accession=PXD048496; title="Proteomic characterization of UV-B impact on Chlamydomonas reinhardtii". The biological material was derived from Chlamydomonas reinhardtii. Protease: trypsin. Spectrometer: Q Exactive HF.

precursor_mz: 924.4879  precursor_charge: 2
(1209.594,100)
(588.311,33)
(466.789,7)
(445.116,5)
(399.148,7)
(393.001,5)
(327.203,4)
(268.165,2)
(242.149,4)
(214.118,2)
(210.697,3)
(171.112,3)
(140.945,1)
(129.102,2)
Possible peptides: {"VAAALNVPFFETPTGWK": "90%"}
Modified residues: none
Elemental formula: C89H130N20O23
Intensity explained: 83%
Protein match: phosphoglucomutase (alpha-D-glucose-1,6-bisphosphate-dependent) (CHLRE_06g278210v5, A8J8Z1)
Protein positions: 378-394
Species: Chlamydomonas reinhardtii
Observed mass: 1846.961 Da
Peak annotations:
m/z 129.102: y1-18
m/z 171.112: b2
m/z 214.118: internal NV
m/z 242.149: b3
m/z 327.203: internal LNV
m/z 588.311: y5
m/z 1209.594: y10